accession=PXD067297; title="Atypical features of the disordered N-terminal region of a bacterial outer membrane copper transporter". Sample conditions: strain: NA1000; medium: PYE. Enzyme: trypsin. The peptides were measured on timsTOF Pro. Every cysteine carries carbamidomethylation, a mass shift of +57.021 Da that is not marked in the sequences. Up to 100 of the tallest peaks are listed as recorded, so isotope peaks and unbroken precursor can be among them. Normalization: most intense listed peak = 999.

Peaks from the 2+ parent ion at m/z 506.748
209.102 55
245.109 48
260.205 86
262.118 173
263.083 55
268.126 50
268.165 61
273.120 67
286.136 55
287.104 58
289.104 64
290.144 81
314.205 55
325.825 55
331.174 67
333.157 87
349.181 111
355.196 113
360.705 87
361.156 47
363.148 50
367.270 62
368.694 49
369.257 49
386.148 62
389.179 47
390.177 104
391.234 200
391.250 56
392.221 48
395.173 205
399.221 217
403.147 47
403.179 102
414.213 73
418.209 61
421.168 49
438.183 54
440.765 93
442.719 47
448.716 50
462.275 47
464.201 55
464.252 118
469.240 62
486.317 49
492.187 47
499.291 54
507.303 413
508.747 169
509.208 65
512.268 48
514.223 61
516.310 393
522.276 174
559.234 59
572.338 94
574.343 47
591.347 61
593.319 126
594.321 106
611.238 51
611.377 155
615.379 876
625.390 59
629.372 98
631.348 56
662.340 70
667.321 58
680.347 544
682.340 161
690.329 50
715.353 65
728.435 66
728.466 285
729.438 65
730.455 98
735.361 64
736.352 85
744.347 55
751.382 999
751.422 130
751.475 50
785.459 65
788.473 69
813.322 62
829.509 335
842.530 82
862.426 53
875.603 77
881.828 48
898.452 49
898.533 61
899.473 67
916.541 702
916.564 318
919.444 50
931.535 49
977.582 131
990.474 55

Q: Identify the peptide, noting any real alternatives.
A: GGFASAMMLK
Confidence in the match: 99%

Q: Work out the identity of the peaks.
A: 391.234 (y3), 522.276 (y4), 593.319 (y5), 680.347 (y6), 751.382 (y7), 898.452 (y8), 262.118 (b3), 333.157 (b4), 662.340 (y6-H2O), 469.240 (y9-H2O^2), 361.156 (internal ASAM)

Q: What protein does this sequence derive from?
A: 3-hydroxyisobutyrate dehydrogenase (CCNA_01416, A0A0H3C9B4), residues 235 to 244.